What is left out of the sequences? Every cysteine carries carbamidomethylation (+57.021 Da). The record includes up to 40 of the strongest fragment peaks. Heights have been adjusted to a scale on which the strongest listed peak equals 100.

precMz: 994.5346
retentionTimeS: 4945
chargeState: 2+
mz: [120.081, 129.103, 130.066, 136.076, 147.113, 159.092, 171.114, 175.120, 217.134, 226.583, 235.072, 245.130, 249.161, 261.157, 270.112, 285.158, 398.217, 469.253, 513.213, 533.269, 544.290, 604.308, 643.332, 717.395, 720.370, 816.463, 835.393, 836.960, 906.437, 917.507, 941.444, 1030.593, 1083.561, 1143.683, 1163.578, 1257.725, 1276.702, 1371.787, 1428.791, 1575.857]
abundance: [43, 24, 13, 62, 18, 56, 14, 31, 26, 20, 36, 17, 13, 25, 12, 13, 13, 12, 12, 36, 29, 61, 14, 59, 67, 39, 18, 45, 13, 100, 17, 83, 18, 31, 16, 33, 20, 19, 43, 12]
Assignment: LSDPFGNNLLTVIAGTAER [99%]
Formula: C87H142N24O29 | Calculated monoisotopic mass: 1987.0375 Da | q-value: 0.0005 | Peptide ends: one end was not made by the enzyme | Residues whose order the peaks leave open: L1-D3, G6-N7, G15-E18
Ions assigned:
120.081 imm(F)
175.120 y1
217.134 PF-CO internal
245.130 PF internal
533.269 y5
604.308 y6
717.395 y7
816.463 y8
836.960 y16(2+)
917.507 y9
941.444 b9-NH3
1030.593 y10
1143.683 y11
1257.725 y12
1428.791 y14
1575.857 y15

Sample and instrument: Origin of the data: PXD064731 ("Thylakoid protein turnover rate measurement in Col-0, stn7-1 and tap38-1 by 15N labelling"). Species of origin: Arabidopsis thaliana. The sample: strain: Col-0; genotype: wild type; treatment: 15N metabolic labelling. The digestion used trypsin. Peptides were fragmented with HCD and the spectra were recorded on Orbitrap Exploris 240.